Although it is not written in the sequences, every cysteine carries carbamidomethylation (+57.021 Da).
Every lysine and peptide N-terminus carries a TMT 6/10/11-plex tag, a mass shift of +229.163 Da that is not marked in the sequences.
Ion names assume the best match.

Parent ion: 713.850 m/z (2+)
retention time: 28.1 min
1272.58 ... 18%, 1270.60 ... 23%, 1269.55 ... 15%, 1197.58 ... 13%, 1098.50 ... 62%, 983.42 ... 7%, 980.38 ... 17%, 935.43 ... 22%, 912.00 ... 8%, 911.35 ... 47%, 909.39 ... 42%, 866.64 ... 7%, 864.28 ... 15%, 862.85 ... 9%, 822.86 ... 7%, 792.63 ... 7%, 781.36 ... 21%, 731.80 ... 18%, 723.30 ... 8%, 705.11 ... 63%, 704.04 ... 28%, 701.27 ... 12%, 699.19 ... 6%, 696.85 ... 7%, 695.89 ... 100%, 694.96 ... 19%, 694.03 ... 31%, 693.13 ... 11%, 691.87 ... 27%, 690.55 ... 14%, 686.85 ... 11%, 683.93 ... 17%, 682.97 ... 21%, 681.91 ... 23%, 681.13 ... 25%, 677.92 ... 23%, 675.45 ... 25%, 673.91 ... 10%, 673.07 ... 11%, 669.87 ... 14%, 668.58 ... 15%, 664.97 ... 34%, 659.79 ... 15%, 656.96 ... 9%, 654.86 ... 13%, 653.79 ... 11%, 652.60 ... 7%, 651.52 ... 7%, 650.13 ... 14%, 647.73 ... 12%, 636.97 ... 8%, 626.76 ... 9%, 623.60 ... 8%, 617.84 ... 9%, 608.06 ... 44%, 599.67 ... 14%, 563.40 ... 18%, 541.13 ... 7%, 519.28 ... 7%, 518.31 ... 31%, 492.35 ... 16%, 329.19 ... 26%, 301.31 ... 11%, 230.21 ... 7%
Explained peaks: 518.31: y5, 864.28: y8, 935.43: y9, 1098.50: y10, 329.19: b1, 492.35: b2, 563.40: b3, 723.30: b4, 909.39: b6, 980.38: b7, 301.31: a1, 705.11: prec-H2O++, 519.28: y5 13C
Plausible peptides:
1) VYACGEATNGR: high
Formula: C56[13C]4H96N17[15N]O20S
Share of listed intensity explained: 28%
From protein: E3 ubiquitin-protein ligase HERC2 (HERC2, O95714)
Residues: 3013-3023
Species: Homo sapiens
Measured neutral mass: 1425.685 Da

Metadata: The sample analysed here came from Homo sapiens. The sample: fraction: 17. Protein digestion was performed with trypsin. Peptides were fragmented with CID and the spectra were recorded on Orbitrap Fusion Lumos. Low-resolution MS/MS; allow 0.5 m/z on fragment masses.